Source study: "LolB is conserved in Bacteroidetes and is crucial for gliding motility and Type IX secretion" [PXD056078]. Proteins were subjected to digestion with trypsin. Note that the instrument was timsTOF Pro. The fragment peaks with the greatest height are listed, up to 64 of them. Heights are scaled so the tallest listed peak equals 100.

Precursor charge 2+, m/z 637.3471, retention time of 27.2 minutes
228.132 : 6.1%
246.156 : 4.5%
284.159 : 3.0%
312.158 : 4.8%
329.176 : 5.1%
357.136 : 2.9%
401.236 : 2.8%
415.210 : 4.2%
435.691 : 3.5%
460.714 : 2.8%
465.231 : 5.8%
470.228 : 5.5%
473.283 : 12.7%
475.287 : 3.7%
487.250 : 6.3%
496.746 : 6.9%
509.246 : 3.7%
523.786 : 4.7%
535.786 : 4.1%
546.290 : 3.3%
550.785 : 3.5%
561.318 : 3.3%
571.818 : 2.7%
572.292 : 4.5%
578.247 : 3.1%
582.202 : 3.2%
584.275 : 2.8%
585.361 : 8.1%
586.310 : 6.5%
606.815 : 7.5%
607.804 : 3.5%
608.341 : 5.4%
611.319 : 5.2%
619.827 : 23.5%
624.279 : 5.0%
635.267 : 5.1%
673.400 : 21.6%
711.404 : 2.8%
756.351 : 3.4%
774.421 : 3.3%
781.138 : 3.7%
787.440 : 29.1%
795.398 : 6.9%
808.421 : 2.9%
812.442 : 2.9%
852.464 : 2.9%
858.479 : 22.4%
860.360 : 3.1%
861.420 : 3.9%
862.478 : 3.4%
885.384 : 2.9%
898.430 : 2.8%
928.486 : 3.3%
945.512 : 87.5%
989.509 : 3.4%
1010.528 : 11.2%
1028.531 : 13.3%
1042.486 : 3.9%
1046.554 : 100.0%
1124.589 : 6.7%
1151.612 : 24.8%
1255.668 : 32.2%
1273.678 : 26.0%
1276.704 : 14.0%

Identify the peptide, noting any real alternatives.
NLTSANSINIAR
How sure: 0.99
Not ruled out: none

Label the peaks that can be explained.
228.132: b2, 246.156: y2, 312.158: b3-NH3, 329.176: b3, 470.228: b5-NH3, 473.283: y4, 487.250: b5, 523.786: y10(2+), 571.818: y11-NH3(2+), 584.275: b6-NH3, 673.400: y6, 787.440: y7, 858.479: y8, 898.430: b9-NH3, 928.486: y9-NH3, 945.512: y9, 1010.528: b10-H2O, 1028.531: b10, 1046.554: y10, 1273.678: precursor

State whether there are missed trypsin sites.
It has none.

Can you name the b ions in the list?
b2, b3, b5 and b10.